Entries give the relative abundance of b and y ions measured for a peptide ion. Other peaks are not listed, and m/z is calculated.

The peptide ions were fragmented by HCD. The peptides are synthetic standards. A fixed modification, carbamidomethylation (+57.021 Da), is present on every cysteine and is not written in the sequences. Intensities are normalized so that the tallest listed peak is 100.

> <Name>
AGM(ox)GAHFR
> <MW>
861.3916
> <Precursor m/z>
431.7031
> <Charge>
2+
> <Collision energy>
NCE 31
|m/z|intensità|assegnazione|
|:-:|:-:|:-:|
|129.066|11|b2|
|175.119|31|y1|
|265.645|1|y4++|
|276.101|15|b3|
|294.156|11|y5++|
|322.187|28|y2|
|367.674|36|y6++|
|396.185|62|y7++|
|404.160|5|b5|
|459.246|39|y3|
|530.283|22|y4|
|541.219|2|b6|
|587.305|100|y5|
|734.340|7|y6|
|791.362|9|y7|
$$$$

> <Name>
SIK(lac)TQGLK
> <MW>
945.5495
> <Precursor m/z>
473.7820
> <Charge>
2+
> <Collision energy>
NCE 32
|m/z|intensità|assegnazione|
|:-:|:-:|:-:|
|147.113|16|y1|
|201.123|21|b2|
|260.197|11|y2|
|317.218|13|y3|
|373.724|9|y6++|
|401.239|5|b3|
|430.266|9|y7++|
|445.277|8|y4|
|502.287|2|b4|
|546.325|38|y5|
|687.367|1|b6|
|746.441|100|y6|
|859.525|2|y7|
$$$$

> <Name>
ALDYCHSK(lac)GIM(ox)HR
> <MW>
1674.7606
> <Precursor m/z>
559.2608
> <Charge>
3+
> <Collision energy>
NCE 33
|m/z|intensità|assegnazione|
|:-:|:-:|:-:|
|175.119|100|y1|
|185.128|96|b2|
|300.155|18|b3|
|312.178|33|y2|
|459.213|30|y3|
|527.267|59|y8++|
|572.297|6|y4|
|629.319|59|y5|
|829.435|37|y6|
|916.467|79|y7|
|1053.526|44|y8|
$$$$

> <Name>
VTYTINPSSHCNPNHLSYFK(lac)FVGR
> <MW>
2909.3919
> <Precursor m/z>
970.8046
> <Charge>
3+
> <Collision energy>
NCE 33
|m/z|intensità|assegnazione|
|:-:|:-:|:-:|
|175.119|72|y1|
|201.123|37|b2|
|825.462|42|y6|
|1075.557|100|y8|
|1188.641|67|y9|
|1536.796|50|y12|
$$$$

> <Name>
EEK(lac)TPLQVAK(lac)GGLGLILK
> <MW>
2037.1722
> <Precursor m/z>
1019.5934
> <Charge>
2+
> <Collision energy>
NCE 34
|m/z|intensità|assegnazione|
|:-:|:-:|:-:|
|147.113|20|y1|
|259.092|9|b2|
|260.197|27|y2|
|373.281|15|y3|
|459.209|70|b3|
|486.365|7|y4|
|543.386|27|y5|
|560.256|12|b4|
|656.471|7|y6|
|713.492|12|y7|
|739.969|4|y14++|
|770.513|68|y8|
|970.630|39|y9|
|997.520|5|b8|
|1041.667|65|y10|
|1140.735|50|y11|
|1268.794|23|y12|
|1381.878|5|y13|
|1478.930|100|y14|
|1579.978|11|y15|
$$$$

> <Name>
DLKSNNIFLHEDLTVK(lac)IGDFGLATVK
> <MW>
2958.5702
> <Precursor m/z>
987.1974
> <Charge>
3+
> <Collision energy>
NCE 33
|m/z|intensità|assegnazione|
|:-:|:-:|:-:|
|147.113|59|y1|
|229.118|7|b2|
|246.181|16|y2|
|357.213|9|b3|
|418.266|100|y4|
|531.350|45|y5|
|558.288|25|b5|
|907.488|7|y9|
|1020.572|32|y10|
|1186.610|19|b20++|
|1220.688|45|y11|
|1319.757|18|y12|
$$$$

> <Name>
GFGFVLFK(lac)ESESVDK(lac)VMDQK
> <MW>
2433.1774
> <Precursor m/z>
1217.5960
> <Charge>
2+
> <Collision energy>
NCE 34
|m/z|intensità|assegnazione|
|:-:|:-:|:-:|
|147.113|20|y1|
|205.097|50|b2|
|262.119|76|b3|
|275.171|48|y2|
|390.198|42|y3|
|409.187|38|b4|
|508.255|32|b5|
|521.239|100|y4|
|620.307|39|y5|
|621.340|18|b6|
|820.423|61|y6|
|935.450|56|y7|
|1034.519|24|y8|
|1121.551|65|y9|
|1250.593|17|y10|
|1337.625|51|y11|
|1466.668|59|y12|
|1666.784|29|y13|
|1813.852|20|y14|
|1814.885|12|b15|
$$$$

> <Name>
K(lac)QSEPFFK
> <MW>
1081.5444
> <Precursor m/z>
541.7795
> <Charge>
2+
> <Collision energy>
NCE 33
|m/z|intensità|assegnazione|
|:-:|:-:|:-:|
|147.113|69|y1|
|294.181|52|y2|
|329.182|45|b2|
|416.214|14|b3|
|441.250|8|y3|
|441.721|44|y7++|
|538.302|100|y4|
|545.257|12|b4|
|642.309|3|b5|
|667.345|8|y5|
|754.377|99|y6|
|789.378|4|b6|
|882.436|64|y7|
$$$$

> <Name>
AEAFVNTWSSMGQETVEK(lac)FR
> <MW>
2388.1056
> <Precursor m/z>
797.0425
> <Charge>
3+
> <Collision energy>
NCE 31
|m/z|intensità|assegnazione|
|:-:|:-:|:-:|
|175.119|92|y1|
|201.087|83|b2|
|272.124|80|b3|
|322.187|38|y2|
|326.177|15|y4++|
|419.193|46|b4|
|426.235|4|y6++|
|518.261|45|b5|
|522.303|46|y3|
|632.304|43|b6|
|651.346|100|y4|
|692.332|6|y11++|
|750.414|56|y5|
|851.462|85|y6|
|936.433|9|y15++|
|980.505|49|y7|
|1165.585|43|y9|
$$$$

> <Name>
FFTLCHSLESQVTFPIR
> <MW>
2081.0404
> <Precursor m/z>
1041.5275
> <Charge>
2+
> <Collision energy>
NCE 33
|m/z|intensità|assegnazione|
|:-:|:-:|:-:|
|175.119|46|y1|
|295.144|39|b2|
|385.256|39|y3|
|396.192|47|b3|
|532.324|15|y4|
|633.372|20|y5|
|806.365|14|b6|
|893.397|10|b7|
|947.531|43|y8|
|1006.482|12|b8|
|1076.573|49|y9|
|1189.658|33|y10|
|1276.690|100|y11|
|1413.749|50|y12|
|1449.683|22|b12|
|1573.779|44|y13|
|1686.863|14|y14|
$$$$

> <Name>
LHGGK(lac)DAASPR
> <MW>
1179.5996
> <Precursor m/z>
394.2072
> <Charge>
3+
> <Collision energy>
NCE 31
|m/z|intensità|assegnazione|
|:-:|:-:|:-:|
|136.589|4|y2++|
|175.119|24|y1|
|180.106|6|y3++|
|215.624|1|y4++|
|251.150|35|b2|
|272.172|23|y2|
|283.158|14|b5++|
|308.172|2|b3|
|308.656|2|y6++|
|340.672|42|b6++|
|359.204|79|y3|
|365.193|8|b4|
|376.190|13|b7++|
|408.714|1|y7++|
|411.709|1|b8++|
|430.241|100|y4|
|455.225|1|b9++|
|501.278|26|y5|
|565.309|10|b5|
|616.305|16|y6|
|680.336|43|b6|
|751.373|11|b7|
|822.410|1|b8|
$$$$

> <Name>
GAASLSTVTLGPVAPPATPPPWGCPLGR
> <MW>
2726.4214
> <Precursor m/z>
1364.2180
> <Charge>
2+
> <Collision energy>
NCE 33
|m/z|intensità|assegnazione|
|:-:|:-:|:-:|
|175.119|7|y1|
|200.103|3|b3|
|232.140|4|y2|
|287.135|5|b4|
|400.219|8|b5|
|442.277|13|y4|
|487.251|6|b6|
|602.308|5|y5|
|659.329|6|y6|
|751.882|9|y14++|
|942.461|15|y8|
|1039.514|9|y9|
|1136.567|78|y10|
|1237.615|7|y11|
|1405.704|14|y13|
|1502.757|100|y14|
|1573.794|19|y15|
|1769.916|25|y17|
|1826.937|35|y18|
|1940.021|4|y19|
$$$$